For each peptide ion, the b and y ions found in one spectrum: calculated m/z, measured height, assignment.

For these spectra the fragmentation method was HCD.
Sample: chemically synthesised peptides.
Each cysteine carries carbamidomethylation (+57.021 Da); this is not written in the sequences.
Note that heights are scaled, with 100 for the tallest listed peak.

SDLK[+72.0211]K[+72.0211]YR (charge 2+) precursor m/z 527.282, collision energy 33
175.119,35[y1+]  203.066,20[b2+]  316.150,5[b3+]  338.182,36[y2+]  369.711,12[y4++]  426.253,19[y5++]  516.266,4[b4+]  538.298,98[y3+]
738.414,100[y4+]  851.499,55[y5+]  966.525,7[y6+]

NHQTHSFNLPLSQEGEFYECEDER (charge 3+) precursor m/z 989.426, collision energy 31
175.119,29[y1+]  252.109,41[b2+]  304.162,61[y2+]  380.168,11[b3+]  419.188,15[y3+]  426.691,4[b7++]  481.215,4[b4+]  483.712,100[b8++]
500.687,3[y7++]  540.255,95[b9++]  548.231,8[y4+]  574.222,11[y8++]  588.781,26[b10++]  618.274,15[b5+]  645.323,13[b11++]  667.254,3[y10++]
688.839,16[b12++]  708.262,45[y5+]  752.868,7[b13++]  837.304,38[y6+]  839.320,2[y13++]  852.375,11[b7+]  910.422,9[b16++]  944.389,29[y15++]
966.418,52[b8+]  1000.368,72[y7+]  1065.487,1[b18++]  1079.502,99[b9+]  1147.436,40[y8+]  1176.554,11[b10+]  1243.532,2[y20++]  1276.479,25[y9+]
1289.639,20[b11+]  1333.500,44[y10+]  1376.671,4[b12+]  1462.543,29[y11+]  1590.601,11[y12+]  1633.772,1[b14+]  1677.633,10[y13+]  1790.717,3[y14+]

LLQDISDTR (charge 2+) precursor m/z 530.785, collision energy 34
175.119,17[y1+]  227.175,12[b2+]  276.167,32[y2+]  391.194,1[y3+]  417.701,5[y7++]  474.243,5[y8++]  478.226,3[y4+]  591.310,12[y5+]
706.337,4[y6+]  834.395,100[y7+]  947.479,22[y8+]

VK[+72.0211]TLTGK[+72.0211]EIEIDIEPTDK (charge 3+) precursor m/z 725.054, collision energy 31
147.113,24[y1+]  201.123,24[b3++]  300.192,27[b2+]  308.189,1[b5++]  363.187,13[y3+]  401.239,11[b3+]  436.758,22[b7++]  460.240,100[y4+]
501.279,28[b8++]  514.324,9[b4+]  557.821,10[b9++]  589.283,27[y5+]  615.371,12[b5+]  622.343,5[b10++]  672.393,4[b6+]  702.367,30[y6+]
817.394,38[y7+]  872.509,15[b7+]  930.478,41[y8+]  956.512,6[b16++]  1001.551,27[b8+]  1059.520,44[y9+]  1114.635,13[b9+]  1172.604,20[y10+]
1301.647,7[y11+]  1659.832,1[y14+]

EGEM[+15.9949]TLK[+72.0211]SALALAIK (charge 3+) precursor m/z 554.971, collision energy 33
147.113,24[y1+]  187.071,3[b2+]  260.197,18[y2+]  314.723,3[y6++]  316.114,3[b3+]  331.234,27[y3+]  439.202,6[b7++]  444.318,23[y4+]
463.149,9[b4+]  493.816,8[y9++]  515.355,65[y5+]  564.197,14[b5+]  628.439,72[y6+]  677.281,20[b6+]  699.476,38[y7+]  786.508,100[y8+]
877.397,4[b7+]  964.429,2[b8+]  986.624,21[y9+]  1035.466,3[b9+]

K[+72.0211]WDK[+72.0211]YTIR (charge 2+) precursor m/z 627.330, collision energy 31
175.119,30[y1+]  288.203,12[y2+]  376.719,1[y5++]  387.203,15[b2+]  389.251,14[y3+]  483.732,1[b6++]  502.230,11[b3+]  527.272,1[y7++]
552.314,15[y4+]  752.430,23[y5+]  867.457,100[y6+]  966.457,1[b6+]  1053.536,34[y7+]  1079.541,1[b7+]

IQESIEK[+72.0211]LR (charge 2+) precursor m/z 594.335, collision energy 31
175.119,44[y1+]  242.150,44[b2+]  288.203,12[y2+]  365.727,1[y5++]  371.193,9[b3+]  409.243,1[y6++]  458.225,6[b4+]  488.319,15[y3+]
537.793,2[y8++]  571.309,1[b5+]  617.362,33[y4+]  700.351,1[b6+]  730.446,9[y5+]  817.478,43[y6+]  946.520,100[y7+]  1074.579,9[y8+]

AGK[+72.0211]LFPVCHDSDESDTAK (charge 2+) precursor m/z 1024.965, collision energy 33
147.113,21[y1+]  218.150,8[y2+]  319.198,15[y3+]  329.182,100[b3+]  442.266,21[b4+]  589.334,6[b5+]  650.299,7[y6+]  852.358,12[y8+]
967.385,11[y9+]  1082.545,76[b9+]  1104.444,14[y10+]

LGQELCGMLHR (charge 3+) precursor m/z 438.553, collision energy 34
156.593,3[y2++]  171.113,22[b2+]  175.119,96[y1+]  213.135,4[y3++]  299.171,8[b3+]  307.166,5[y5++]  312.178,39[y2+]  387.181,15[y6++]
425.262,45[y3+]  428.214,12[b4+]  443.723,6[y7++]  556.302,16[y4+]  613.324,82[y5+]  773.355,100[y6+]  886.439,48[y7+]  1015.481,31[y8+]

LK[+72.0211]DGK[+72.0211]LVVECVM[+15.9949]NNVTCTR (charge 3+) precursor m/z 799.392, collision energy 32
175.119,7[y1+]  276.167,3[y2+]  314.207,2[b2+]  318.660,1[y5++]  343.690,1[b5++]  375.682,1[y6++]  429.234,3[b3+]  449.766,2[b7++]
486.256,2[b4+]  499.300,1[b8++]  686.372,3[b5+]  799.456,100[b6+]  880.932,1[b14++]  898.524,2[b7+]  955.960,1[y15++]  997.593,1[b8+]
1061.005,1[b17++]  1110.503,1[y9+]  1111.529,1[b18++]  1126.635,1[b9+]  1270.534,1[y10+]  1385.734,1[b11+]  1859.924,1[b15+]

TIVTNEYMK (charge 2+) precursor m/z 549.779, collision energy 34
147.113,7[y1+]  215.139,43[b2+]  278.153,10[y2+]  314.207,2[b3+]  441.217,18[y3+]  570.259,7[y4+]  684.302,14[y5+]  785.350,43[y6+]
821.404,1[b7+]  884.418,100[y7+]  997.502,2[y8+]